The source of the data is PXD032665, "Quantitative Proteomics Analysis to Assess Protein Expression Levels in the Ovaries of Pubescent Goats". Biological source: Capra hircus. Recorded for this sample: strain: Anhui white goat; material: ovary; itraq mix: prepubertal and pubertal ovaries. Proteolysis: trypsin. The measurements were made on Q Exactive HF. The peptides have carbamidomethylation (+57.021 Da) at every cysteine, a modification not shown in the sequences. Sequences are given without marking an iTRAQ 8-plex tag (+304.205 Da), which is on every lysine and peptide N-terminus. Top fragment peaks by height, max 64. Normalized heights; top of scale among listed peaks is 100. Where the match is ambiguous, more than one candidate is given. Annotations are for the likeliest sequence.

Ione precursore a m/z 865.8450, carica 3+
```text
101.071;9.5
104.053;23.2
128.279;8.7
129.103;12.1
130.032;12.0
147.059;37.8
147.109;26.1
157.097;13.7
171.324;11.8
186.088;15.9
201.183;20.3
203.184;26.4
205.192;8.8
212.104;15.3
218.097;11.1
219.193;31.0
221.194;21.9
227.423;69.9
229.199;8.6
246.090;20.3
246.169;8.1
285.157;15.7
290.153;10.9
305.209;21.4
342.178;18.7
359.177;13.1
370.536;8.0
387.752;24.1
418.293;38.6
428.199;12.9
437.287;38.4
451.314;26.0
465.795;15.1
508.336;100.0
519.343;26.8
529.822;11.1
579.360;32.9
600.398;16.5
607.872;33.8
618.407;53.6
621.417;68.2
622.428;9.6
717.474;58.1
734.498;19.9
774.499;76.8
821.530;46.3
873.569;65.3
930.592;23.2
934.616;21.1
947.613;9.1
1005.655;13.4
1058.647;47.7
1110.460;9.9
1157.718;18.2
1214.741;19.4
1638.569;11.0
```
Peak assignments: 101.071 [immonium Q], 104.053 [immonium M], 305.209 [intact tag], 418.293 [b1], 451.314 [y1], 508.336 [y2], 519.343 [b2], 600.398 [b3-H2O], 618.407 [b3], 621.417 [y3], 717.474 [y4-NH3], 734.498 [y4], 821.530 [y5], 934.616 [y6], 1005.655 [y7]
Putative peptide: ITVLGVGQVGMACAISILGK
Assignment confidence: secure
Modified residues: only the fixed ones | Mass error: +0.7 ppm | Cleavages seen: 10 of 19 | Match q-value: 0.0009 | Precursor neutral mass: 2594.513 Da | Order not shown by the fragments: L4-C13